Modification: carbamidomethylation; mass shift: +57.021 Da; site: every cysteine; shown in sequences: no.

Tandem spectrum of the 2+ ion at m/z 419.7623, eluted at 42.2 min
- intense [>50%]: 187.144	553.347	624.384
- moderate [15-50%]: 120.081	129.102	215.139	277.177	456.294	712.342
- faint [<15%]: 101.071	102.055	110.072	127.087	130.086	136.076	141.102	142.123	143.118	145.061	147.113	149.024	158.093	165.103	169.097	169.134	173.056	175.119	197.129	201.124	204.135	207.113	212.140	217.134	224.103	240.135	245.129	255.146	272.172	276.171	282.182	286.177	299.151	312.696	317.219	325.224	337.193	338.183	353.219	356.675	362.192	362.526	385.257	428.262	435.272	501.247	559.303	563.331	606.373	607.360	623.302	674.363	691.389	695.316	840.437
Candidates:
1) TIAPALPR, probability 0.99
Precursor mass error: +3.3 ppm
Cleavages seen: 6 of 7
Stretches of unproven order: T1-I2
Interpreted peaks: int AP-CO = 141.102, y1-NH3 = 158.093, int AP = 169.097, y1 = 175.119, a2 = 187.144, b2-H2O = 197.129, b2 = 215.139, int APA = 240.135, y2-NH3 = 255.146, y2 = 272.172, y5++ = 277.177, int IAP = 282.182, b3 = 286.177, y6++ = 312.696, int IAPA = 353.219, y3 = 385.257, y4 = 456.294, y5 = 553.347, y6-NH3 = 607.360, y6 = 624.384

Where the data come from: Organism of origin: Cricetulus griseus. Sample details: strain: CHO-K1GS (non-antibody producing); material: cell pellet; medium: CD FortiCHO with 4 mM L-glutamine; treatment: cycloheximide before harvest; dose: 100 µg/ml for 5 min; time: 96 h (exponential phase). enzyme=trypsin. Fragment spectra were generated by HCD and measured on Orbitrap Eclipse.